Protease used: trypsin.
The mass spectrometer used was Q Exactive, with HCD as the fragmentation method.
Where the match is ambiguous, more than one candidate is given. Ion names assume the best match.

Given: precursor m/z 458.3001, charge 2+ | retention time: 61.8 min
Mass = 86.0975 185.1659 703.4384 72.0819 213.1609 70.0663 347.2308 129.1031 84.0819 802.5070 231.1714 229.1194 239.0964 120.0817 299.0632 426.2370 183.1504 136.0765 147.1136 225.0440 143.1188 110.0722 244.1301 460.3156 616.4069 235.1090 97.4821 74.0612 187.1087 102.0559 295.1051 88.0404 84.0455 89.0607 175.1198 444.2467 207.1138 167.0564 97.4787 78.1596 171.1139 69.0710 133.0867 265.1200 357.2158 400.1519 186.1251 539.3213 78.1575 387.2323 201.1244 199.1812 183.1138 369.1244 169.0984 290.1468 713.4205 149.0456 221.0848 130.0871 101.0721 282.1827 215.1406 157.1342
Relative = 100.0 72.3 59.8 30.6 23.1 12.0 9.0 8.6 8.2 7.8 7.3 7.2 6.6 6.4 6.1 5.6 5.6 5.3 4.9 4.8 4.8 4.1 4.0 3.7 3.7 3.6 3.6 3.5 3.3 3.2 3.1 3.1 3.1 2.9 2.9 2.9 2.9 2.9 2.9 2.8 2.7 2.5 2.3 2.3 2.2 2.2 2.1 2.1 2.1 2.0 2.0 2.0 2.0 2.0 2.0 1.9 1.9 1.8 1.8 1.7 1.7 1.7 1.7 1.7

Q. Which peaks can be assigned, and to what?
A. 147.1136 is y1 +K | 347.2308 is y3 +SL | 460.3156 is y4 +I | 616.4069 is y6 +GV | 703.4384 is y7 +S | 802.5070 is y8 +V | 213.1609 is b2 +IV | 357.2158 is b4 +SG | 129.1031 is y1-H2O | 130.0871 is y1-NH3 | 282.1827 is b3-H2O | 185.1659 is a2 | 169.0984 is internal-VS-H2O | 183.1138 is internal-IS-H2O | 187.1087 is internal-VS | 201.1244 is internal-IS | 244.1301 is internal-VSG | 72.0819 is Imm-V | 84.0819 is Imm-K-NH3 | 86.0975 is Imm-L/I

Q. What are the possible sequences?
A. IVSGVISLK
Estimated confidence: 99%
Close rivals: none

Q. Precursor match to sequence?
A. The calculated value is m/z 458.2973, and the resulting error is +6.1 ppm.

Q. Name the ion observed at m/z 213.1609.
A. m/z 213.1609 is identified as b2, representing the first 2 residues (IV), charge 1+.

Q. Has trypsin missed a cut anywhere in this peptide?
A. Missed cleavages: none.

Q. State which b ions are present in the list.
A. b2 and b4.